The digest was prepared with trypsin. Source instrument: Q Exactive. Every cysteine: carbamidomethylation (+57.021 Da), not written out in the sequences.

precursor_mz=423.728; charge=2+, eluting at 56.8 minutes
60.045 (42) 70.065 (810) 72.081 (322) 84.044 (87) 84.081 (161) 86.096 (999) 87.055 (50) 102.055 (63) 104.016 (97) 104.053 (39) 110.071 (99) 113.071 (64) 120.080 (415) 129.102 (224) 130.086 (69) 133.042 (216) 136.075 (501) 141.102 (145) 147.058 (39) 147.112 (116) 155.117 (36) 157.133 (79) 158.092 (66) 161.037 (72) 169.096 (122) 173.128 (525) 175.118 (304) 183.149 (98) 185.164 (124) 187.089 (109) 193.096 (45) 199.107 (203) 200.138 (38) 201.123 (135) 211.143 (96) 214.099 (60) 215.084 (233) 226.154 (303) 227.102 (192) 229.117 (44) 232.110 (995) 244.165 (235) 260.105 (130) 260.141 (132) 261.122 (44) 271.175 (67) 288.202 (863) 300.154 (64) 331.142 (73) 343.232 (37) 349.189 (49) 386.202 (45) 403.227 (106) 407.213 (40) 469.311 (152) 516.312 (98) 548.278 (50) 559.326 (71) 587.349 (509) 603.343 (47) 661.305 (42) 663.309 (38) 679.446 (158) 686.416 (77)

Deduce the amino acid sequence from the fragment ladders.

A precursor at m/z 423.728 with charge 2+ means a neutral mass of 845.441 Da.

We read the y series from the C-terminus, starting from water plus a proton (19.018):
y1 175.118: +156.100 = R
y2 288.202: +113.084 = L/I
y3 403.227: +115.025 = D
y4 516.312: +113.085 = L/I
y5 587.349: +71.037 = A
y6 686.416: +99.067 = V
Whole peptide (MH+) minus the last y ion: 160.03 = C(+57.02)

b ladder from the N-terminus, baseline proton = 1.007:
b2 260.105: +259.098 = a gap consistent with C(+57.02) + V, or M + Q
b3 331.142: +71.037 = A

The peptide that matches is CVAIDLR, with a calculated mass of 845.443 Da. The mass differences alone cannot distinguish L from I.

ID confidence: 99%
What each peak is: imm V at 72.081, imm L/I at 86.096, a1 at 133.042, y1-NH3 at 158.092, y1 at 175.118, int(ID-CO) at 201.123, int(ID) at 229.117, a2 at 232.110, b2 at 260.105, y2-NH3 at 271.175, y2 at 288.202, int(AID) at 300.154, b3 at 331.142, y3-NH3 at 386.202, y3 at 403.227, y4 at 516.312, y5 at 587.349, y6 at 686.416